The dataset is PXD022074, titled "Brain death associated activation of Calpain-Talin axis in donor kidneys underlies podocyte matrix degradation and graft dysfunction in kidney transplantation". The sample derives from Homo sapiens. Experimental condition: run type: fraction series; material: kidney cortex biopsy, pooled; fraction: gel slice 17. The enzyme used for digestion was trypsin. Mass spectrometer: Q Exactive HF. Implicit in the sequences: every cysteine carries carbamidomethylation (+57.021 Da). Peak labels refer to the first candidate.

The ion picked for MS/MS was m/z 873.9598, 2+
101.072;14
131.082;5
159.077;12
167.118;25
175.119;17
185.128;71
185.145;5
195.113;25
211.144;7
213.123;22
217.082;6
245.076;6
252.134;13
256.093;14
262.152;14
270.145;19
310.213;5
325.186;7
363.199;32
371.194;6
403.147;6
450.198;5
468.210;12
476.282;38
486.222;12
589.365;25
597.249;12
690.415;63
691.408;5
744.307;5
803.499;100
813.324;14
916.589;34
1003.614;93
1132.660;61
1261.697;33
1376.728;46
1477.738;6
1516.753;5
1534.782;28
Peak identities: y1 +R = 175.119 | y2 +S = 262.152 | y3 +T = 363.199 | y4 +L = 476.282 | y5 +L = 589.365 | y6 +T = 690.415 | y7 +L = 803.499 | y8 +I = 916.589 | y9 +S = 1003.614 | y10 +E = 1132.660 | y11 +E = 1261.697 | y12 +D = 1376.728 | y14 +GT = 1534.782 | b2 +(+42.01)-GL = 213.123 | b3 +G = 270.145 | b4 +T = 371.194 | b5 +D = 486.222 | b7 +EE = 744.307 | b2-H2O = 195.113 | b3-H2O = 252.134 | b5-H2O = 468.210 | b6-H2O = 597.249 | b8-H2O = 813.324 | a2 = 185.128 | internal-GT-CO = 131.082 | internal-GT = 159.077 | internal-TD = 217.082 | internal-DE = 245.076 | internal-GTDE = 403.147
Likeliest peptide: (+42.01)-GLGTDEESILTLLTSR
Confidence: 80%
Observed mass: 1745.905 Da